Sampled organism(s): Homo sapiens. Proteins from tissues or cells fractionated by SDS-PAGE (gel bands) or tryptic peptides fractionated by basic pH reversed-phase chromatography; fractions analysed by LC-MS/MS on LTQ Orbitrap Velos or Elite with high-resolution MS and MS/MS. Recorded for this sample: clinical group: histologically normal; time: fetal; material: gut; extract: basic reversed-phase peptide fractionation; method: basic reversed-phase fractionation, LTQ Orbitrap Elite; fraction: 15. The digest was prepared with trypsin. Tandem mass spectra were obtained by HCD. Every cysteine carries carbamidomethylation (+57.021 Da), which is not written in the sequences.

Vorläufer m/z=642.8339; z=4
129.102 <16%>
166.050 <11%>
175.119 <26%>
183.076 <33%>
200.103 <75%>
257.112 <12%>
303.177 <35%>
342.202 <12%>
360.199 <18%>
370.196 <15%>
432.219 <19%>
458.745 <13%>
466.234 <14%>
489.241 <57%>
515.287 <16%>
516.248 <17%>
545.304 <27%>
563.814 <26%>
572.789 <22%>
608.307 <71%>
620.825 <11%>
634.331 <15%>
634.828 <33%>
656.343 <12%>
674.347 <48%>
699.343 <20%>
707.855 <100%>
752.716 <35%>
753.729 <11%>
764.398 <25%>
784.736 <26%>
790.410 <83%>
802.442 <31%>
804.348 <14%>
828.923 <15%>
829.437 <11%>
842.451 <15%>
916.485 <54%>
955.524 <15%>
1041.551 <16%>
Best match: AQLGRKEEELQAALARAEDEGGAR, secure, 99%
PTMs: none
Chemical formula: C105H178N36O39
Calculated mass: 2567.3052 Da
Cleavages seen: 13 of 23
Stretches of unproven order: A1-Q2, G4-E8, Q11-A12, A15-R16, A17-D19, G22-A23
Annotation:
129.102 <16%> "?"
166.050 <11%> "?"
175.119 <26%> "y(1)"
183.076 <33%> "b(2)-NH3"
200.103 <75%> "b(2)"
257.112 <12%> "?"
303.177 <35%> "y(3)"
342.202 <12%> "?"
360.199 <18%> "y(4)"
370.196 <15%> "?"
432.219 <19%> "?"
458.745 <13%> "?"
466.234 <14%> "?"
489.241 <57%> "y(5)"
515.287 <16%> "?"
516.248 <17%> "y(10)++"
545.304 <27%> "?"
563.814 <26%> "?"
572.789 <22%> "y(11)++"
608.307 <71%> "y(12)++"
620.825 <11%> "?"
634.331 <15%> "?"
634.828 <33%> "?"
656.343 <12%> "?"
674.347 <48%> "?"
699.343 <20%> "y(14)-NH3++"
707.855 <100%> "y(14)++"
752.716 <35%> "y(21)+++"
753.729 <11%> "?"
764.398 <25%> "y(15)++"
784.736 <26%> "?"
790.410 <83%> "y(22)+++"
802.442 <31%> "?"
804.348 <14%> "y(8)"
828.923 <15%> "y(16)++"
829.437 <11%> "?"
842.451 <15%> "?"
916.485 <54%> "?"
955.524 <15%> "?"
1041.551 <16%> "?"